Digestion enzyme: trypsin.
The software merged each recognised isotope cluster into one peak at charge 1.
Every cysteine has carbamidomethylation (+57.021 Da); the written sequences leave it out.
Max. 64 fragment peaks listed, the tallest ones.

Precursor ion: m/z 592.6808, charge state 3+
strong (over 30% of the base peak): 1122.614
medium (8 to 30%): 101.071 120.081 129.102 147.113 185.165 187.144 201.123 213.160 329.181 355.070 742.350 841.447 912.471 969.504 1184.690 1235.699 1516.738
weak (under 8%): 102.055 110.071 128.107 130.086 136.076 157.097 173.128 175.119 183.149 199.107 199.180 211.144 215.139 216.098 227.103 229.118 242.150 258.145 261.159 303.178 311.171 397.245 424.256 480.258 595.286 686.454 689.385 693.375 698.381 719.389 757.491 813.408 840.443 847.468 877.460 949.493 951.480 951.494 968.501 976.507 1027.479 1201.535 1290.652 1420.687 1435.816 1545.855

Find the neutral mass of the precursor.
Result 1775.021 Da; calc: (m/z − 1.00728) × 3.

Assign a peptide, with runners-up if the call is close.
1) VLQSLIPIVDHSVVEK | 0.99

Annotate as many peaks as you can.
y1 147.113; y6 698.381; y7 813.408; y8 912.471; y10 1122.614; y11 1235.699; y13 1435.816; b2 213.160; y1-H2O 129.102; y1-NH3 130.086; y2-H2O 258.145; y14-H2O 1545.855; a2 185.165; int(SL-CO) 173.128; int(IP-CO) 183.149; int(SL) 201.123; int(IP) 211.144; int(QS) 216.098; int(VE) 229.118; int(LQ) 242.150; int(LQS-H2O) 311.171; int(LQS) 329.181; imm. Q 101.071; imm. E 102.055; imm. H 110.071

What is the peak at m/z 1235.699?
mz=1235.699; ion=y11; description=the last 11 residues (IPIVDHSVVEK), charge 1+

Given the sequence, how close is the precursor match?
The theoretical m/z is 592.6804, which gives an error of +0.7 ppm.